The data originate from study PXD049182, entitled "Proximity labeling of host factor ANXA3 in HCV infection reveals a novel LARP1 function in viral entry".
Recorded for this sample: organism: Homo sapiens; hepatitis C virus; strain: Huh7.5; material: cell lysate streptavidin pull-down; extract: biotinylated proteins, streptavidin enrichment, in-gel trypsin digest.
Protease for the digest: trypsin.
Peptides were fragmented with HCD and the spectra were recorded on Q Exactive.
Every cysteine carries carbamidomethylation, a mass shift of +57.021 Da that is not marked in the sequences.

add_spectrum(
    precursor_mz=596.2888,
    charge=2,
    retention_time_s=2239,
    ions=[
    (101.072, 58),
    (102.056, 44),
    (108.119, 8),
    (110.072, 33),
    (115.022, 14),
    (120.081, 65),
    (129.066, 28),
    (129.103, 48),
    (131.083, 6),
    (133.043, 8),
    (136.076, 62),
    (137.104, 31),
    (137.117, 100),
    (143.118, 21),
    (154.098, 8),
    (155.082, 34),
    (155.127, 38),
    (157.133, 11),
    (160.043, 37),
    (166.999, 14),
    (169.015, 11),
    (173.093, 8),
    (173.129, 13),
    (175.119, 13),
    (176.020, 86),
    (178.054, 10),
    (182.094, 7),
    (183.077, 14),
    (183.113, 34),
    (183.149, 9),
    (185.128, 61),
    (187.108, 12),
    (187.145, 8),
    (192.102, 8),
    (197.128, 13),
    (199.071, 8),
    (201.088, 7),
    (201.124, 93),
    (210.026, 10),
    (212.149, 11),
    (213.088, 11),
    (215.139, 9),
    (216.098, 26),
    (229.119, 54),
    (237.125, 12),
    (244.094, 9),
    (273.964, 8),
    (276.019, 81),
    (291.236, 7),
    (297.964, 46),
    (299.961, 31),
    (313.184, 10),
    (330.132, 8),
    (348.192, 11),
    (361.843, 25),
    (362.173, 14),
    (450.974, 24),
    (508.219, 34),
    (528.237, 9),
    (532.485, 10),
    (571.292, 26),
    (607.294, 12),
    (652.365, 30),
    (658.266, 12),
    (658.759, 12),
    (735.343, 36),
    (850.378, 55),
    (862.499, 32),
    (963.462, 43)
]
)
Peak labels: 185.128 (y(1) +R[+10.0083]), 348.192 (y(2) +Y), 508.219 (y(3) +C), 607.294 (y(4) +V), 735.343 (y(5) +Q), 850.378 (y(6) +D), 963.462 (y(7) +L), 229.119 (b(2) +EV), 102.056 (a(1)), 201.124 (a(2)), 101.072 (imm. Q), 133.043 (imm. C(cam)), 136.076 (imm. Y)
Match: EVLDQVCYR[+10.0083]
Assignment confidence: very strong, 99%
Alternative assignments: nothing close
Formula: C44[13C]6H80N10[15N]4O17S | Observed mass: 1190.563 Da | Residues whose order the peaks leave open: E1-V2